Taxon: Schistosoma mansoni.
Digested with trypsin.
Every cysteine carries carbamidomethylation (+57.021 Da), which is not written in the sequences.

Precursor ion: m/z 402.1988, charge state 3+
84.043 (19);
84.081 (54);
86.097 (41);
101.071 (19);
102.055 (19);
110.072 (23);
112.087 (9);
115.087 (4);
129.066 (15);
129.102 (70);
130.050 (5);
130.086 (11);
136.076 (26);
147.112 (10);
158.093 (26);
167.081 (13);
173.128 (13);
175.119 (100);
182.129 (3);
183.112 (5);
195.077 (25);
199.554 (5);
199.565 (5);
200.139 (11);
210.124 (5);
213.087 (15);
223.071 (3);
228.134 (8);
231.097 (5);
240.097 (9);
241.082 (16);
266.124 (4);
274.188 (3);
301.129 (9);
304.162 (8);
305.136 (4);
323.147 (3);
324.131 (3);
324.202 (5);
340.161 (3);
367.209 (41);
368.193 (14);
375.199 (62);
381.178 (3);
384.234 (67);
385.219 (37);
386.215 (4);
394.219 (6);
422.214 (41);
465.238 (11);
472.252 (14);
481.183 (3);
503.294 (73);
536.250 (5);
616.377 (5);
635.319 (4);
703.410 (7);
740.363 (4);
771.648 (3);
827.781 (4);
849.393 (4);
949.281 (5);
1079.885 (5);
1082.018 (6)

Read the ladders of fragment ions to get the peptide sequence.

Neutral mass 1203.575 Da (precursor m/z 402.1988, 3+).

y ladder from the C-terminus, baseline water + proton = 19.018:
y1 175.119: +156.101 = R
y2 304.162: +129.043 = E
y3 375.199: +71.037 = A
y4 503.294: +128.095 = K
y5 616.377: +113.083 = L/I
y6 703.410: +87.033 = S
End of the y ladder to MH+: 501.17 = an open gap

Result: [501.17 Da]SLKAER, incomplete where a mass is shown. Leu and Ile weigh the same, so both are written L.

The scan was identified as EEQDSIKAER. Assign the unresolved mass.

Gap 501.17 -> EEQD (501.171)
Whole peptide: calculated 1203.573 Da, measured 1203.575.

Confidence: 99%
What each peak is: immonium E-H2O at 84.043, immonium K-NH3 at 84.081, immonium L/I at 86.097, immonium Q at 101.071, a1 at 102.055, immonium R-NH3 at 112.087, y1-NH3 at 158.093, y1 at 175.119, a2 at 231.097, b2-H2O at 241.082, y2 at 304.162, y3 at 375.199, y8-NH3++ at 465.238, y4 at 503.294, y5 at 616.377, y6 at 703.410